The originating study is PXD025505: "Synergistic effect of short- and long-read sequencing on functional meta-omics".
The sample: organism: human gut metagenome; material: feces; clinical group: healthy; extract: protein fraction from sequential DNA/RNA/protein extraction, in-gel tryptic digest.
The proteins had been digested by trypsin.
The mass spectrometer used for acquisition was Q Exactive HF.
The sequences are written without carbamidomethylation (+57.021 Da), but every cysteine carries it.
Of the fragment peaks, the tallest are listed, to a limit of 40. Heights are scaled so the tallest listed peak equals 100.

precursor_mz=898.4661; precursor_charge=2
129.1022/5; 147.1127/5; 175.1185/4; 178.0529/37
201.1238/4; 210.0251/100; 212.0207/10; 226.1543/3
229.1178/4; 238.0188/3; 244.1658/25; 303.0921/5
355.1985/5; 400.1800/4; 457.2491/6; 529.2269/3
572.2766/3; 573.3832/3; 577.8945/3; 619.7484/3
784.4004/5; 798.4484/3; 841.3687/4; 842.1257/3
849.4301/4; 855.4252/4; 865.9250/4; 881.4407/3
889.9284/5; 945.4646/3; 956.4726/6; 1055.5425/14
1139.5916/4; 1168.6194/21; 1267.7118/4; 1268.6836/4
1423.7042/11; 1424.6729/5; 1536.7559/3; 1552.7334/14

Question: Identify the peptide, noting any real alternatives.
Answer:
1) VEGNEVLVTRPNDEPK, probability 99%

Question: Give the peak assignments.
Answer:
m/z 129.10: y1-H2O
m/z 147.11: y1
m/z 201.12: a2
m/z 226.15: y2-H2O
m/z 229.12: b2
m/z 244.17: y2
m/z 355.20: y3-H2O
m/z 400.18: b4
m/z 529.23: b5
m/z 784.40: y14(2+)
m/z 855.43: y7
m/z 889.93: precursor-NH3(2+)
m/z 956.47: y8
m/z 1055.54: y9
m/z 1168.62: y10
m/z 1267.71: y11
m/z 1423.70: b13
m/z 1552.73: b14

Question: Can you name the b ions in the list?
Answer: b2, b4, b5, b13 and b14.

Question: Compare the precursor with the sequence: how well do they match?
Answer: A theoretical m/z of 898.4629 puts the error at +3.6 ppm.